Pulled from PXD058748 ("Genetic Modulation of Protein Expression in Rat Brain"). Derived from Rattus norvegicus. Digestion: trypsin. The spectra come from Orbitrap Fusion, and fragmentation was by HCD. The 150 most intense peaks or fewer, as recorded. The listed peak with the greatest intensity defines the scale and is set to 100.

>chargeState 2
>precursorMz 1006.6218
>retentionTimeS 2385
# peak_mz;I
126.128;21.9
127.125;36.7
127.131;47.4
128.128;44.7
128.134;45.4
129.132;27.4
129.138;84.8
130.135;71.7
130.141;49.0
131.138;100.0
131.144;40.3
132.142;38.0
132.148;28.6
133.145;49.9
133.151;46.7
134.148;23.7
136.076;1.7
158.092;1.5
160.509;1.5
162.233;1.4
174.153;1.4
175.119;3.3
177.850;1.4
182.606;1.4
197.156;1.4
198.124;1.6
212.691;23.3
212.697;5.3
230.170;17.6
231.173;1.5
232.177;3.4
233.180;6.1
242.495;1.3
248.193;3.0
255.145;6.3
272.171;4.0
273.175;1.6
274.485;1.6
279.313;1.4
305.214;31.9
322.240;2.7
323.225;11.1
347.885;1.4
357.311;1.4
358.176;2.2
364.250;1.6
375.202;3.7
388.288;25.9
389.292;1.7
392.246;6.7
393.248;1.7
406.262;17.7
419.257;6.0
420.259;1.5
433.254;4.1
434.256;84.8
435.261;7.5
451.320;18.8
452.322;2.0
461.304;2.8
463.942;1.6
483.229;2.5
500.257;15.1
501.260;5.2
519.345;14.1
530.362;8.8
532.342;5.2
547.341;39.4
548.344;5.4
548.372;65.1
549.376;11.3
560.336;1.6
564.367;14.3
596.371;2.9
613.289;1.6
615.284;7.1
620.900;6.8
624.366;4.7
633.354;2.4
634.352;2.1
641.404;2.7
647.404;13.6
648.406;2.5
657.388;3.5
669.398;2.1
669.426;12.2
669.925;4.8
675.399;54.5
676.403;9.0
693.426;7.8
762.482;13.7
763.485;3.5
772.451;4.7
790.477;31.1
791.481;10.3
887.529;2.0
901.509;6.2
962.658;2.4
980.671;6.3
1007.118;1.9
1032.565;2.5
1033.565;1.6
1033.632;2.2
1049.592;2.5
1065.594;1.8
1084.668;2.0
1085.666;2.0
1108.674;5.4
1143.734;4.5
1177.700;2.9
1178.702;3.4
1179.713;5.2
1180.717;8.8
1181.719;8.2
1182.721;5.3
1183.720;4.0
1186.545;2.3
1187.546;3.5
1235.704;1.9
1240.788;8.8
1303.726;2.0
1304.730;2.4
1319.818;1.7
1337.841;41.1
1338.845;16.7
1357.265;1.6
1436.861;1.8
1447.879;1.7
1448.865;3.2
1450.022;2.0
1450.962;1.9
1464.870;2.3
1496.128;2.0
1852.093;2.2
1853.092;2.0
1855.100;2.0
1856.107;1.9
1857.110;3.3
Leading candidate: [TMTpro]-EIQPPYK[TMTpro]PK[TMTpro]
Reliability: near certain
Monoisotopic mass: 2011.2288 Da; Mass error: +0.1 ppm; Matched intensity: 79%
Annotated peaks: 451.320 [y1 +K[TMTpro]]; 548.372 [y2 +P]; 980.671 [y3 +K[TMTpro]]; 1143.734 [y4 +Y]; 1240.788 [y5 +P]; 620.900 [y5^2]; 1337.841 [y6 +P]; 669.426 [y6^2]; 434.256 [b1 +[TMTpro]-E]; 547.341 [b2 +I]; 675.399 [b3 +Q]; 772.451 [b4 +P]; 1032.565 [b6 +PY]; 1464.870 [b7 +K[TMTpro]]; 530.362 [y2-H2O]; 962.658 [y3-H2O]; 1448.865 [y7-NH3]; 657.388 [b3-H2O]; 406.262 [a1]; 519.345 [a2]; 647.404 [a3]; 358.176 [internal-PPY]; 596.371 [internal-YK[TMTpro]]; 693.426 [internal-PYK[TMTpro]]; 790.477 [internal-PPYK[TMTpro]]; 887.529 [internal-PPYK[TMTpro]P]; 136.076 [Imm-Y]; 305.214 [intact tag]; 126.128 [reporter ion]; 127.125 [reporter ion]; 127.131 [reporter ion]; 128.128 [reporter ion]; 128.134 [reporter ion]; 129.132 [reporter ion]; 129.138 [reporter ion]; 130.135 [reporter ion]; 130.141 [reporter ion]; 131.138 [reporter ion]; 131.144 [reporter ion]; 132.142 [reporter ion]; 132.148 [reporter ion]; 133.145 [reporter ion]; 133.151 [reporter ion]; 134.148 [reporter ion]; 435.261 [b1 isotope]; 452.322 [y1 isotope]; 548.344 [b2 isotope]; 549.376 [y2 isotope]; 648.406 [a3 isotope]; 669.925 [y6^2 isotope]; 676.403 [b3 isotope]; 791.481 [internal-PPYK[TMTpro] isotope]; 1033.565 [b6 isotope]; 1338.845 [y6 isotope]